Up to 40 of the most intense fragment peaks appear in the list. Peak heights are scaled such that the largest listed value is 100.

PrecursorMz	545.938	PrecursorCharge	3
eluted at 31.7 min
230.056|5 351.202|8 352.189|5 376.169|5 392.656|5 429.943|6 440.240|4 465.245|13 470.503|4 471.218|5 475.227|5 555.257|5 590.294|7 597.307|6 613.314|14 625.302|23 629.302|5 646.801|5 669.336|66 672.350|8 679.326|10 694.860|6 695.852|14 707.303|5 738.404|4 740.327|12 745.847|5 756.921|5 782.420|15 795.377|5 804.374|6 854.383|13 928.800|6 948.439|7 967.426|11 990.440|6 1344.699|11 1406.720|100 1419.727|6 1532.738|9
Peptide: NDPRQENLGFNFGK, probability 0.90
PTMs: none | Elemental formula: C71H106N22O23 | Intensity explained: 57% | Cleavages seen: 6 of 13 | Species: Flavobacterium johnsoniae | Order taken from the database: N1-D2, P3-E6, G9-F10, F12-K14
Peak assignments: [(351.202, "y3+"), (465.245, "y4+"), (475.227, "b8-H2O++"), (625.302, "internal-PRQEN"), (669.336, "y6+"), (694.860, "y12-H2O++"), (740.327, "b6+"), (782.420, "y7+"), (854.383, "b7+"), (1406.720, "y12+")]

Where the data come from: organism=Flavobacterium johnsoniae. Digestion was done with trypsin. Acquisition instrument: timsTOF Pro.